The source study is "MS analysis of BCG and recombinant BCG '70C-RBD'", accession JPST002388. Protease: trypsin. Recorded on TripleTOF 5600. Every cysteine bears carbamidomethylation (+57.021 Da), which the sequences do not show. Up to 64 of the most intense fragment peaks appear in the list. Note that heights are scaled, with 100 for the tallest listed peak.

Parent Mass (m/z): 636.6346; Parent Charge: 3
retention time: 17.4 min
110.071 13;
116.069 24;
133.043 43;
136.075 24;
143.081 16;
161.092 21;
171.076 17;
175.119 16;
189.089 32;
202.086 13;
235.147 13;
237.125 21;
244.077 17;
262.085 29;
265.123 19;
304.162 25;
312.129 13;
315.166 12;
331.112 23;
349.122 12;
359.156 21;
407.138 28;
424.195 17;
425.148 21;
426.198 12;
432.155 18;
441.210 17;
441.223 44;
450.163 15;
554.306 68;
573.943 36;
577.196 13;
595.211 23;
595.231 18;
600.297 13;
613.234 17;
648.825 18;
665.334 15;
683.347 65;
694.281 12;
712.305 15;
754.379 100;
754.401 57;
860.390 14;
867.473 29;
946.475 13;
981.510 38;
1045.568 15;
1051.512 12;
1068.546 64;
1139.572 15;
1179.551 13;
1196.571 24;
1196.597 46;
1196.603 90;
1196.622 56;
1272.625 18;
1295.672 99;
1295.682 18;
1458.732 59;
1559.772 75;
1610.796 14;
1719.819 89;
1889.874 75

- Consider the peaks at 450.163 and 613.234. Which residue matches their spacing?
  The difference is 163.071, which corresponds to tyrosine (Y), residue mass 163.063.

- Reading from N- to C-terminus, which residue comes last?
  R, that is, arginine.

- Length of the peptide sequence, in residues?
  It contains 17 residues.

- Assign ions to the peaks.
  110.071 (immonium H); 133.043 (immonium C(cam)); 136.075 (immonium Y); 161.092 (a2); 171.076 (b2-H2O); 175.119 (y1); 189.089 (b2); 244.077 (internal TC-H2O); 262.085 (internal TC); 304.162 (y2); 315.166 (internal SNL); 331.112 (b3-H2O); 349.122 (b3); 407.138 (internal CTY-H2O); 424.195 (y3-NH3); 425.148 (internal CTY); 432.155 (b4-H2O); 441.223 (y3); 450.163 (b4); 554.306 (y4); 573.943 (y15^3); 595.211 (b5-H2O); 613.234 (b5); 665.334 (y5-H2O); 683.347 (y5); 694.281 (b6-H2O); 712.305 (b6); 754.379 (y6); 867.473 (y7); 981.510 (y8); 1051.512 (y9-NH3); 1068.546 (y9); 1139.572 (y10); 1196.603 (y11); 1295.672 (y12); 1458.732 (y13); 1559.772 (y14); 1719.819 (y15)

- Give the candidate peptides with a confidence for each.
  STCTYVGASNLAELHER 99%